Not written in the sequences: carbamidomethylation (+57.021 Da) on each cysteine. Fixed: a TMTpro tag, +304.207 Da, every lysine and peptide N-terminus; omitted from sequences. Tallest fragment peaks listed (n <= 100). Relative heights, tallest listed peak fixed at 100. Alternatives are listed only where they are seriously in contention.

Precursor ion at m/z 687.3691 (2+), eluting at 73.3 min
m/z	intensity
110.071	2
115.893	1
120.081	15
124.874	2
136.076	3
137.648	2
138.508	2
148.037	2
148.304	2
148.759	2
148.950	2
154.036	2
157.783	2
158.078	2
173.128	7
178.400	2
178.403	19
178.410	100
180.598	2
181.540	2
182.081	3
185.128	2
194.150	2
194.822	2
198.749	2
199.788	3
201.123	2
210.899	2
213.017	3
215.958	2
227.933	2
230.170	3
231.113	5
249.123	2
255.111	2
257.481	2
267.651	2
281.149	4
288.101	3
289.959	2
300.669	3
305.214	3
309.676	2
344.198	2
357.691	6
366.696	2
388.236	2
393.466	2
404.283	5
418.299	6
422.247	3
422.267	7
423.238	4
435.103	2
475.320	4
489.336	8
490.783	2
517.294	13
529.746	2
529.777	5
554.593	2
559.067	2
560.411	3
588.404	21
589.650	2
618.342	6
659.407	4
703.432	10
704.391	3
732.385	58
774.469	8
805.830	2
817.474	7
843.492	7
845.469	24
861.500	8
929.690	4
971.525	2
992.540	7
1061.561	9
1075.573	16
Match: VAIDASMSIY (prob. 99%)
Matched intensity: 18% | Cleavages seen: 8 of 9 | Organism: Homo sapiens | Peptide ends: one end was not made by the enzyme | Order taken from the database: S8-I9
Fragment annotation:
588.40 → b3
703.43 → b4
1061.56 → b8-H2O
774.47 → b5
861.50 → b6
992.54 → b7
843.49 → b6-H2O
404.28 → b1
475.32 → b2
136.08 → immonium Y
182.08 → y1
305.21 → intact tag
560.41 → a3

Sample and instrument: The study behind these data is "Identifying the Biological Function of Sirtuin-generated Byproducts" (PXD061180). Derived from Homo sapiens. Digestion was done with trypsin. Fragment spectra were generated by HCD and measured on Orbitrap Fusion Lumos.